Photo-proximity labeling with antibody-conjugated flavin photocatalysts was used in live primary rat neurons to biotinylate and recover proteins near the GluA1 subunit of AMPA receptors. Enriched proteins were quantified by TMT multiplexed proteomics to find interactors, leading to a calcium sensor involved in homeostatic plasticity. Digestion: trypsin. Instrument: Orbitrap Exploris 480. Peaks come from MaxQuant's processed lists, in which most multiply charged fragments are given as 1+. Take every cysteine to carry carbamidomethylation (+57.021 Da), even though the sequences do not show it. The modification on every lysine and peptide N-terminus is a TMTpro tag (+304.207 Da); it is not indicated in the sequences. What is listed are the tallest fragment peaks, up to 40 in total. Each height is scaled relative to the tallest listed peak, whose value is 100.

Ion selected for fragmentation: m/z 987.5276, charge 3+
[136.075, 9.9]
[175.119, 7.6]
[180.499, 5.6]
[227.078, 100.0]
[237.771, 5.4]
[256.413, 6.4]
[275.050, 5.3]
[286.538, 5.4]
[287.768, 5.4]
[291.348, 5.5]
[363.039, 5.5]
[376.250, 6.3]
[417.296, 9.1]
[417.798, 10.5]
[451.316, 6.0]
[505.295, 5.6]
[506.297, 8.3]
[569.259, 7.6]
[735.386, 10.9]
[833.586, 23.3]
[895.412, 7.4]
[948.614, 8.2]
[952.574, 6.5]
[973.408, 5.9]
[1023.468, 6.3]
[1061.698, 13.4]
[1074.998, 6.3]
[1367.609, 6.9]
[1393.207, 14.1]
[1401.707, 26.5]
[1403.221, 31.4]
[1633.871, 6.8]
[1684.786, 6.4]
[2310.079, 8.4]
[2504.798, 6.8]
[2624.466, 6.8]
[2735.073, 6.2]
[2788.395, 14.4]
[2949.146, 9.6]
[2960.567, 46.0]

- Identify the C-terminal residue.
  Arginine [R].

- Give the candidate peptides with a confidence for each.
  AETECQNTEYQQLLDIKIR
Confidence: very high, 99%

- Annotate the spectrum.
  y1 = 175.119, y4 = 833.586, y4(2+) = 417.296, y5 = 948.614, y6 = 1061.698, b1 = 376.250, b2 = 505.295, b4 = 735.386, b5 = 895.412, b6 = 1023.468, b9 = 1367.609, precursor = 2960.567, imm Y = 136.075